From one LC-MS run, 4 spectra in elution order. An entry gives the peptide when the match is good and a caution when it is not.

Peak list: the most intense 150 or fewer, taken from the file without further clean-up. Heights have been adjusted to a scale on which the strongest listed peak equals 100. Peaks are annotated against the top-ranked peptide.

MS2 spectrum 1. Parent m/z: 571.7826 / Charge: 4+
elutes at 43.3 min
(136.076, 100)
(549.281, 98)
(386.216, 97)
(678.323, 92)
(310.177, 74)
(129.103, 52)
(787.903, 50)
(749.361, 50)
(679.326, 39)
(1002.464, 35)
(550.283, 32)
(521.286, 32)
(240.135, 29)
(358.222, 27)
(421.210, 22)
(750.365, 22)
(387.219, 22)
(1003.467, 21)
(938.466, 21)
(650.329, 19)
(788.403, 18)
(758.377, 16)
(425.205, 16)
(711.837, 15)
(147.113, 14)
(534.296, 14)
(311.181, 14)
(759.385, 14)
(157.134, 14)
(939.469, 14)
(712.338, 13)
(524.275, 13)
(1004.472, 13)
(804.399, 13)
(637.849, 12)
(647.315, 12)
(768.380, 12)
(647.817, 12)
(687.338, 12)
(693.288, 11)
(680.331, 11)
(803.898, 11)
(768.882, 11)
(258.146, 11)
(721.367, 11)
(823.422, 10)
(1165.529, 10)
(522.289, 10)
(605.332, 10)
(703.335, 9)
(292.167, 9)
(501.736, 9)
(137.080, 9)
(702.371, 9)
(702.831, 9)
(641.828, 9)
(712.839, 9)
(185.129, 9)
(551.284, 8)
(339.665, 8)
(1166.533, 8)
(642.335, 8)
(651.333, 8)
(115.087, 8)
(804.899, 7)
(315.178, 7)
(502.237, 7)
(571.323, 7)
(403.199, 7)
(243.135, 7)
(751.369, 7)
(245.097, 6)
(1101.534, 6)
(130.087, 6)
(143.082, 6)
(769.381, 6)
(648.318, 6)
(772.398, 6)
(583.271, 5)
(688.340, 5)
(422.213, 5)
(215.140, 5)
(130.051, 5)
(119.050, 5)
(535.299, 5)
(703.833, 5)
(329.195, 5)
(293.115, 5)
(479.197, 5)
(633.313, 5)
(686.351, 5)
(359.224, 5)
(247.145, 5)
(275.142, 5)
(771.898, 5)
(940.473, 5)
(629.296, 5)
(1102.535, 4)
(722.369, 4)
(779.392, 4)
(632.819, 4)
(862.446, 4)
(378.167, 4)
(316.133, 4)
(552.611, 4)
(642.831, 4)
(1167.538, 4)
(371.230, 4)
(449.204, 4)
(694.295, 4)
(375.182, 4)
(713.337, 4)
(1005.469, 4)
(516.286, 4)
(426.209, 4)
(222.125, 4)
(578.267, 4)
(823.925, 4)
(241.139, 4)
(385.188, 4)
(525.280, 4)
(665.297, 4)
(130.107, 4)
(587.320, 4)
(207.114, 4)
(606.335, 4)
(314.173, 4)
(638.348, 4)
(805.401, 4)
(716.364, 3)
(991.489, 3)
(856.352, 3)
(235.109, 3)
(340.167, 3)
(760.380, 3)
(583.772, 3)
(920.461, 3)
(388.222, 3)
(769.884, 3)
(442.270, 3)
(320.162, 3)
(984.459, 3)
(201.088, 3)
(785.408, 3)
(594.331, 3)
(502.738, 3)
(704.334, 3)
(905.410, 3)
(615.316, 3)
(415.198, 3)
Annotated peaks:
- 147.11: y1
- 310.18: y2
- 425.21: y3
- 524.28: y4
- 687.34: y5
- 758.38: y6
- 905.41: y7
- 1002.46: y8
- 501.74: y8^2+
- 1165.53: y9
- 583.27: y9^2+
- 647.32: y10^2+
- 711.84: y11^2+
- 768.38: y12^2+
- 803.90: y13^2+
- 315.18: b3
- 386.22: b4
- 549.28: b5
- 275.14: b5^2+
- 678.32: b6
- 339.67: b6^2+
- 749.36: b7
- 375.18: b7^2+
- 862.45: b8
- 991.49: b9
- 641.83: b11^2+
- 129.10: y1-H2O
- 130.09: y1-NH3
- 292.17: y2-H2O
- 938.47: y8-CH4SO
- 984.46: y8-H2O
- 1101.53: y9-CH4SO
- 615.32: y10-CH4SO^2+
- 702.83: y11-H2O^2+
- 771.90: y13-CH4SO^2+
- 632.82: b11-H2O^2+
- 633.31: b11-NH3^2+
- 358.22: a4
- 521.29: a5
- 650.33: a6
- 721.37: a7
- 157.13: internal AL-CO
- 185.13: internal AL
- 201.09: internal EA
- 207.11: internal AY-CO
- 215.14: internal LE-CO
- 235.11: internal AY
- 240.14: internal EK-H2O
- 243.14: internal LE
- 245.10: internal PM(ox)
- 258.15: internal EK
- 293.12: internal YE
- 314.17: internal EAL
- 316.13: internal PM(ox)A
- 371.23: internal LEK
- 378.17: internal YVD
- 403.20: internal EKY-H2O
- 421.21: internal EKY
- 442.27: internal ALEK
- 449.20: internal AYVD
- 479.20: internal YPM(ox)A
- 534.30: internal LEKY
- 578.27: internal PM(ox)AYV
- 136.08: imm(Y)
- 130.11: y1-H2O M+1
- 137.08: imm(Y) M+1
- 241.14: internal EK-H2O M+1
- 311.18: y2 M+1
- 340.17: b6^2+ M+1
- 359.22: a4 M+1
- 387.22: b4 M+1
- 388.22: b4 M+2
- 422.21: internal EKY M+1
- 426.21: y3 M+1
- 502.24: y8^2+ M+1
- 502.74: y8^2+ M+2
- 522.29: a5 M+1
- 525.28: y4 M+1
- 535.30: internal LEKY M+1
- 550.28: b5 M+1
- 551.28: b5 M+2
- 583.77: y9^2+ M+1
- 642.34: b11^2+ M+1
- 642.83: b11^2+ M+2
- 647.82: y10^2+ M+1
- 648.32: y10^2+ M+2
- 651.33: a6 M+1
- 679.33: b6 M+1
- 680.33: b6 M+2
- 688.34: y5 M+1
- 703.34: y11-H2O^2+ M+1
- 703.83: y11-H2O^2+ M+2
- 704.33: y11-H2O^2+ M+3
- 712.34: y11^2+ M+1
- 712.84: y11^2+ M+2
- 713.34: y11^2+ M+3
- 722.37: a7 M+1
- 750.37: b7 M+1
- 751.37: b7 M+2
- 759.39: y6 M+1
- 768.88: y12^2+ M+1
- 769.38: y12^2+ M+2
- 769.88: y12^2+ M+3
- 772.40: y13-CH4SO^2+ M+1
- 804.40: y13^2+ M+1
- 804.90: y13^2+ M+2
- 805.40: y13^2+ M+3
- 939.47: y8-CH4SO M+1
- 940.47: y8-CH4SO M+2
- 1003.47: y8 M+1
- 1004.47: y8 M+2
- 1005.47: y8 M+3
- 1102.54: y9-CH4SO M+1
- 1166.53: y9 M+1
- 1167.54: y9 M+2
Interpretation: RASAYEALEKYPM(ox)AYVDYK
Reliability: 99%
Precursor mass error: +5.7 ppm | Measured neutral mass: 2283.101 Da

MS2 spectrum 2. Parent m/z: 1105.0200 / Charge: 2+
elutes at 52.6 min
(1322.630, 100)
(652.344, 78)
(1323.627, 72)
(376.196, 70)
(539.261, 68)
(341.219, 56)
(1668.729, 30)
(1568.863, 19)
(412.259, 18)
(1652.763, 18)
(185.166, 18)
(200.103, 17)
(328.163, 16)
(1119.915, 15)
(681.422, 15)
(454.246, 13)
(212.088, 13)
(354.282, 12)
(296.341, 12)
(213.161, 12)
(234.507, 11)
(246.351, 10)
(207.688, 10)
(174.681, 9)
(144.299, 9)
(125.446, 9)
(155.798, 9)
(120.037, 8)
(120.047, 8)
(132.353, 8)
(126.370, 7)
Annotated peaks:
- 376.20: y3
- 539.26: y4
- 652.34: y5
- 1322.63: y11
- 1668.73: y15
- 213.16: b2
- 341.22: b3
- 412.26: b4
- 1652.76: b16-H2O
- 185.17: a2
- 200.10: internal QA
- 1323.63: y11 M+1
Interpretation: VLQAQ(deam)GSSDPEEESVLYSNR
Reliability: 80%
Other possibilities: VLQAQGSSDPEEESVLYSNR at M+1, probability 5%
Deamidation and a 13C precursor both add about 1 Da.
Measured neutral mass: 2208.025 Da

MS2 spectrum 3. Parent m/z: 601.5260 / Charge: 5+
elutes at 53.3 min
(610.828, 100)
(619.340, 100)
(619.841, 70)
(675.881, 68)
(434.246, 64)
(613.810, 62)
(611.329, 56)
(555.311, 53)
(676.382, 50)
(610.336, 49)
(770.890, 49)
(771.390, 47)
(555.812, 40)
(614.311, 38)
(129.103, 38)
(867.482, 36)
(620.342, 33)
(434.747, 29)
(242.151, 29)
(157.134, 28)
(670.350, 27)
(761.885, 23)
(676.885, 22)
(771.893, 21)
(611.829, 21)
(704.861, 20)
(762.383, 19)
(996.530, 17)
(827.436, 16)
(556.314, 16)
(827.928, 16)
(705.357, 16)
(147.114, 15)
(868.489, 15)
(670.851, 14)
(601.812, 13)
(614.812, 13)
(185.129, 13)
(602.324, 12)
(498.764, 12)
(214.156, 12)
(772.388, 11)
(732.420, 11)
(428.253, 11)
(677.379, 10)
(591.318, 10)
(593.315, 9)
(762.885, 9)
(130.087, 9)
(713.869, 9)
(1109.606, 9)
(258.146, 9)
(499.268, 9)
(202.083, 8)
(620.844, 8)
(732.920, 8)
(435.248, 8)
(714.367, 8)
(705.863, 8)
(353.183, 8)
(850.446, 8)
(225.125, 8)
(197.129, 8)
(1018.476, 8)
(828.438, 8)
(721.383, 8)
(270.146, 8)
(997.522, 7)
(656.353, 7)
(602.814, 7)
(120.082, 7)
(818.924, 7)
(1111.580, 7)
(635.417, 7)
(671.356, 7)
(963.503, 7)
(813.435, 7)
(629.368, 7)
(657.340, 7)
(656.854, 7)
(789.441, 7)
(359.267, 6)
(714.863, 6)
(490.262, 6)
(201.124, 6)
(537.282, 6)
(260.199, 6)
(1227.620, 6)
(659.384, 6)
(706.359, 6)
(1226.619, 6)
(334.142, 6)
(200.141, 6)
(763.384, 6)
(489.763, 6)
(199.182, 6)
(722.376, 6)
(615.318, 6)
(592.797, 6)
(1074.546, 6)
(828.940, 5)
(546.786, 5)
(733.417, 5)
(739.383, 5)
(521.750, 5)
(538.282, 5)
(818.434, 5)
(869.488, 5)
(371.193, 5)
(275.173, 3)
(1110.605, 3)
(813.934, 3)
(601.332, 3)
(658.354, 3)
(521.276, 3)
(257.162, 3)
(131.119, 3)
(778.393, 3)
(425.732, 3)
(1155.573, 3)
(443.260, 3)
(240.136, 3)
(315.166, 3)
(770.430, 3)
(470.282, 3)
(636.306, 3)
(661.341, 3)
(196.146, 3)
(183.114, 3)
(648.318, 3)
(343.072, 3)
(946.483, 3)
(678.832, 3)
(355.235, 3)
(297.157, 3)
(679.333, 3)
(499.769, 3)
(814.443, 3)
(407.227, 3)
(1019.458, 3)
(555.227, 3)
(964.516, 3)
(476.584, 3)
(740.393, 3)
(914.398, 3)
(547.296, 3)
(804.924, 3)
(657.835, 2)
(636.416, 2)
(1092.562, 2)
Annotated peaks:
- 147.11: y1
- 275.17: y2
- 443.26: y4
- 770.43: y7
- 867.48: y8
- 434.25: y8^2+
- 996.53: y9
- 498.76: y9^2+
- 1109.61: y10
- 555.31: y10^2+
- 619.34: y11^2+
- 675.88: y12^2+
- 732.42: y13^2+
- 789.44: y14^2+
- 185.13: b2
- 428.25: b4
- 591.32: b5
- 1111.58: b10
- 1226.62: b11
- 613.81: b11^2+
- 670.35: b12^2+
- 713.87: b13^2+
- 770.89: b14^2+
- 827.44: b15^2+
- 129.10: y1-H2O
- 130.09: y1-NH3
- 257.16: y2-H2O
- 258.15: y2-NH3
- 850.45: y8-NH3
- 425.73: y8-NH3^2+
- 489.76: y9-H2O^2+
- 610.34: y11-H2O^2+
- 610.83: y11-NH3^2+
- 547.30: b10-H2O^2+
- 661.34: b12-H2O^2+
- 704.86: b13-H2O^2+
- 761.89: b14-H2O^2+
- 818.43: b15-H2O^2+
- 818.92: b15-NH3^2+
- 157.13: a2
- 183.11: internal IS-H2O
- 201.12: internal IS
- 202.08: internal SN
- 214.16: internal LQ-CO
- 242.15: internal LQ
- 297.16: internal PAQ
- 315.17: internal ISN
- 334.14: internal FAD
- 353.18: internal QIE-H2O
- 355.24: internal LLQ
- 371.19: internal QIE
- 593.32: internal PRNGPA
- 120.08: imm(F)
- 434.75: y8^2+ M+1
- 435.25: y8^2+ M+2
- 490.26: y9-H2O^2+ M+1
- 499.27: y9^2+ M+1
- 499.77: y9^2+ M+2
- 555.81: y10^2+ M+1
- 556.31: y10^2+ M+2
- 611.33: y11-NH3^2+ M+1
- 611.83: y11-NH3^2+ M+2
- 614.31: b11^2+ M+1
- 614.81: b11^2+ M+2
- 615.32: b11^2+ M+3
- 619.84: y11^2+ M+1
- 620.34: y11^2+ M+2
- 620.84: y11^2+ M+3
- 670.85: b12^2+ M+1
- 671.36: b12^2+ M+2
- 676.38: y12^2+ M+1
- 676.89: y12^2+ M+2
- 705.36: b13-H2O^2+ M+1
- 705.86: b13-H2O^2+ M+2
- 706.36: b13-H2O^2+ M+3
- 714.37: b13^2+ M+1
- 714.86: b13^2+ M+2
- 732.92: y13^2+ M+1
- 733.42: y13^2+ M+2
- 762.38: b14-H2O^2+ M+1
- 762.89: b14-H2O^2+ M+2
- 763.38: b14-H2O^2+ M+3
- 771.39: b14^2+ M+1
- 771.89: b14^2+ M+2
- 772.39: b14^2+ M+3
- 868.49: y8 M+1
- 869.49: y8 M+2
- 1110.61: y10 M+1
- 1227.62: b11 M+1
Interpretation: ALKDYKSSFADISNLLQIEPRNGPAQK
Reliability: 99%
Precursor mass error: +3.7 ppm | Measured neutral mass: 3002.594 Da

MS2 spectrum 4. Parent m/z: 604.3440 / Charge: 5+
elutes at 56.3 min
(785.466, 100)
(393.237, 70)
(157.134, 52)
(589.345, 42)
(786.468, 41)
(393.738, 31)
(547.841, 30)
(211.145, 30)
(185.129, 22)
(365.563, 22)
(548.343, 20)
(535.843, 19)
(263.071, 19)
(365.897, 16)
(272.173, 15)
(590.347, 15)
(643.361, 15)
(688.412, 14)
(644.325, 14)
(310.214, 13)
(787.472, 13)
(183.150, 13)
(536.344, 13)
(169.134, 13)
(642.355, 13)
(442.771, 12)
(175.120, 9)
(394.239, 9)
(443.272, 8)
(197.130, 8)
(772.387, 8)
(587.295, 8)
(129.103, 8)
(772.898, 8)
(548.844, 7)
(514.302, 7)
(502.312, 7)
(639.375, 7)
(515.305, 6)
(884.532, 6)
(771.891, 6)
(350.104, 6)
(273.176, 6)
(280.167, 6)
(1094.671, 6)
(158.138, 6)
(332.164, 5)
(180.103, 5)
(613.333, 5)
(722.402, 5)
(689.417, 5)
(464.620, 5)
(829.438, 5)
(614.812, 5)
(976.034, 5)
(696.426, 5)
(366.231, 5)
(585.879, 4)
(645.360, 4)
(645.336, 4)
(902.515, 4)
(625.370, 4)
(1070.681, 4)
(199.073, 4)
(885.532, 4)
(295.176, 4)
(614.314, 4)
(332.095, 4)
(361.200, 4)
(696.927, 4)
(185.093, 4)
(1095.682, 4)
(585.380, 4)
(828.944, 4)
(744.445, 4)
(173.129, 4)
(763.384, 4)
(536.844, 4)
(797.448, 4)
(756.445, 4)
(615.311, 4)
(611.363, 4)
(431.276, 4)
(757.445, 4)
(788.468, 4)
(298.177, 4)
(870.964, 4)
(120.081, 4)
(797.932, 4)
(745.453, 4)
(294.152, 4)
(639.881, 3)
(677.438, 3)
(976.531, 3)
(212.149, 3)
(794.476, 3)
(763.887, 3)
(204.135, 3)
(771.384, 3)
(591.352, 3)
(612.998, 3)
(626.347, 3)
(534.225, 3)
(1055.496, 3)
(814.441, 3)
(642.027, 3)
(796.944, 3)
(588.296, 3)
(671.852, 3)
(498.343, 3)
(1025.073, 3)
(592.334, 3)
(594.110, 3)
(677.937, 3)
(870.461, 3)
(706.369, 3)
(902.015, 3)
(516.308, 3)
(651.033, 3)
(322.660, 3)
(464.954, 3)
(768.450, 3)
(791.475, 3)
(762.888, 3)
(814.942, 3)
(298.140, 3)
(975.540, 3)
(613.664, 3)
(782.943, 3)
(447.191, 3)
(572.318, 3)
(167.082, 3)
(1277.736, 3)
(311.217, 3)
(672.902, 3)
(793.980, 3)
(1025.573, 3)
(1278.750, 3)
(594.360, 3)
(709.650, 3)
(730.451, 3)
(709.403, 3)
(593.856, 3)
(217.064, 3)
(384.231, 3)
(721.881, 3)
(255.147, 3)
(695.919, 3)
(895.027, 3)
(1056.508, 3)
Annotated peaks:
- 175.12: y1
- 431.28: y3
- 502.31: y4
- 589.35: y5
- 295.18: y5^2+
- 688.41: y6
- 785.47: y7
- 393.24: y7^2+
- 884.53: y8
- 442.77: y8^2+
- 1094.67: y10
- 547.84: y10^2+
- 365.56: y10^3+
- 696.43: y13^2+
- 464.62: y13^3+
- 185.13: b2
- 332.16: b3
- 447.19: b4
- 534.23: b5
- 572.32: y5-NH3
- 384.23: y7-H2O^2+
- 157.13: a2
- 167.08: internal PS-H2O
- 169.13: internal VP-CO
- 183.15: internal LP-CO
- 185.09: internal PS
- 197.13: internal VP
- 211.15: internal LP
- 263.07: internal M(ox)D
- 280.17: internal LPS-H2O
- 298.18: internal LPS
- 310.21: internal PLV
- 332.10: internal M(ox)DS-H2O
- 350.10: internal M(ox)DS
- 158.14: a2 M+1
- 212.15: internal LP M+1
- 311.22: internal PLV M+1
- 365.90: y10^3+ M+1
- 366.23: y10^3+ M+2
- 393.74: y7^2+ M+1
- 394.24: y7^2+ M+2
- 443.27: y8^2+ M+1
- 464.95: y13^3+ M+1
- 548.34: y10^2+ M+1
- 548.84: y10^2+ M+2
- 590.35: y5 M+1
- 591.35: y5 M+2
- 689.42: y6 M+1
- 696.93: y13^2+ M+1
- 786.47: y7 M+1
- 787.47: y7 M+2
- 788.47: y7 M+3
- 885.53: y8 M+1
- 1095.68: y10 M+1
Interpretation: ALM(ox)DSLGPEWRLKLPSIPLVPVSAQKR
Reliability: 90%
Precursor mass error: -2.0 ppm | Measured neutral mass: 3016.684 Da

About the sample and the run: The sample was taken from Homo sapiens. Protease for the digest: trypsin. Spectra were acquired by HCD fragmentation.